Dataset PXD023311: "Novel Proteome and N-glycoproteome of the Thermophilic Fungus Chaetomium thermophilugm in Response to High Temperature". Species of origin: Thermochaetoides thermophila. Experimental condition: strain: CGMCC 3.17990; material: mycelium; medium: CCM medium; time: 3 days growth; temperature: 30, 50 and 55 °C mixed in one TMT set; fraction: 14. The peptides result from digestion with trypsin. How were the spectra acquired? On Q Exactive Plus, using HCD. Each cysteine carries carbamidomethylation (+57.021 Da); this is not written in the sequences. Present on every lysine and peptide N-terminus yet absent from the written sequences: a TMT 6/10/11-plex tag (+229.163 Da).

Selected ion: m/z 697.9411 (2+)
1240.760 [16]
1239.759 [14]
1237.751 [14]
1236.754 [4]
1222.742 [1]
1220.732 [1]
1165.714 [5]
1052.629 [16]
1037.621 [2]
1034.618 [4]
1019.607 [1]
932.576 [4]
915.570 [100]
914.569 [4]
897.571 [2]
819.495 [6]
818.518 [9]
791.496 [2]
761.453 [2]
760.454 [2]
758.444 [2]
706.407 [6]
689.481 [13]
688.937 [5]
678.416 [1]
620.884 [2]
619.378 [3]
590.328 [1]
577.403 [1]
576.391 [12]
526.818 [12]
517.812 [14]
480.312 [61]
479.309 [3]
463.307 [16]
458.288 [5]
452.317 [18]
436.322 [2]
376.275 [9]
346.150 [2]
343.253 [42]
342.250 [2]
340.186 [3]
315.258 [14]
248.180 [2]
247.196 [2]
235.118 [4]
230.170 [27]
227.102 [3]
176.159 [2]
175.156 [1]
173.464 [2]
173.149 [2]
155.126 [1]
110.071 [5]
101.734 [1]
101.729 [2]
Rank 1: LHPELLSK
Confidence in the match: 0.99
Also possible: none
Precursor mass error: -1.6 ppm | Matched intensity: 81% | Species: Chaetomium thermophilum | Precursor neutral mass: 1393.868 Da | Residues the ladder does not order: none
Ions assigned:
1240.760 [16] [?]
1239.759 [14] [?]
1237.751 [14] [?]
1236.754 [4] [?]
1222.742 [1] [?]
1220.732 [1] [?]
1165.714 [5] [?]
1052.629 [16] [y7]
1037.621 [2] [?]
1034.618 [4] [y7-H2O]
1019.607 [1] [b7]
932.576 [4] [b6]
915.570 [100] [y6]
914.569 [4] [b6-H2O]
897.571 [2] [?]
819.495 [6] [b5]
818.518 [9] [y5]
791.496 [2] [a5]
761.453 [2] [?]
760.454 [2] [?]
758.444 [2] [?]
706.407 [6] [b4]
689.481 [13] [y4]
688.937 [5] [prec-H2O++]
678.416 [1] [a4]
620.884 [2] [?]
619.378 [3] [?]
590.328 [1] [?]
577.403 [1] [?]
576.391 [12] [y3]
526.818 [12] [y7++]
517.812 [14] [y7-H2O++]
480.312 [61] [b2]
479.309 [3] [?]
463.307 [16] [y2]
458.288 [5] [y6++]
452.317 [18] [a2]
436.322 [2] [?]
376.275 [9] [y1]
346.150 [2] [?]
343.253 [42] [b1]
342.250 [2] [?]
340.186 [3] [internal-PEL]
315.258 [14] [a1]
248.180 [2] [?]
247.196 [2] [?]
235.118 [4] [internal-HP]
230.170 [27] [tag ion]
227.102 [3] [internal-PE]
176.159 [2] [?]
175.156 [1] [?]
173.464 [2] [?]
173.149 [2] [?]
155.126 [1] [?]
110.071 [5] [Imm-H]
101.734 [1] [?]
101.729 [2] [?]